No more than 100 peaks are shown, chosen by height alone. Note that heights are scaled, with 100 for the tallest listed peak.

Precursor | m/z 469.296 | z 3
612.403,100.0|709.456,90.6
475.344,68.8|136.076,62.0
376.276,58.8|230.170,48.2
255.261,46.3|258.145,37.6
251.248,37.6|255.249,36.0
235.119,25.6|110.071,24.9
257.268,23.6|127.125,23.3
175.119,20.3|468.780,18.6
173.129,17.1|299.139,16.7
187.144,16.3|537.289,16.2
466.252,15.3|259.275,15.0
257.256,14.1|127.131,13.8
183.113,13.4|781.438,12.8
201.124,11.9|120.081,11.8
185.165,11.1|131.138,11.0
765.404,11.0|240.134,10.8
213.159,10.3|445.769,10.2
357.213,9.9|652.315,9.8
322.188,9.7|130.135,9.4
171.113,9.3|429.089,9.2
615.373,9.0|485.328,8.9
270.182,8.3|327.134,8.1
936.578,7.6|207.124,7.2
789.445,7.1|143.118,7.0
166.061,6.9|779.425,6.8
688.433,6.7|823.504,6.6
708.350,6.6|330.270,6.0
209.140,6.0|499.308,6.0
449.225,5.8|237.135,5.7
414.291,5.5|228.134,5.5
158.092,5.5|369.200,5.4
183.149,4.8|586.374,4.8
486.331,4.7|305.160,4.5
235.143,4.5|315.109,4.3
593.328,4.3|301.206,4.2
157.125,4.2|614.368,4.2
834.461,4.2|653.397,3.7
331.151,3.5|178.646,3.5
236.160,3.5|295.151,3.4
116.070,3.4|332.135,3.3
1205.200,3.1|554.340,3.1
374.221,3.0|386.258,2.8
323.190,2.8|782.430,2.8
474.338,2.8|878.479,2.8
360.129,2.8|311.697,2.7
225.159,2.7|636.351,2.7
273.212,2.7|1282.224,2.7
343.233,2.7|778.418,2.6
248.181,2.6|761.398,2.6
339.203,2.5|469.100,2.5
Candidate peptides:
#1 ISGIVLNPHVK[TMT6plex] [98%]
Mods: a TMT 6/10/11-plex tag on K11
Molecular formula: C62[13C]4H113N16[15N]O16
Calculated mass: 1404.8656 Da
Bond coverage: 8 of 10
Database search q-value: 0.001
Protein: ATP synthase peripheral stalk subunit OSCP, mitochondrial (A0A3Q2D994)
Position in protein: 71-81
Annotation: 110.071: Imm-H | 127.125: tag reporter | 127.131: tag reporter | 130.135: tag reporter | 131.138: tag reporter | 173.129: a2 | 183.113: b2-H2O | 201.124: b2 | 230.170: cleaved tag | 240.134: b3-H2O | 258.145: b3 | 270.182: int. GIV | 357.213: int. SGIV | 376.276: y1 | 475.344: y2 | 612.403: y3 | 709.456: y4 | 823.504: y5 | 936.578: y6

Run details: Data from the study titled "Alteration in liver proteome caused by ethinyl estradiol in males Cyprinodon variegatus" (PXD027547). The material is from Cyprinodon variegatus. Conditions of this sample: run type: fraction series; material: liver; sex: male; TMT mix: 5 ethinyl estradiol 100 ng/L pools and 5 solvent control (DMSO) pools; time: 7 days exposure. Digestion was done with trypsin. Instrument: LTQ Orbitrap Elite.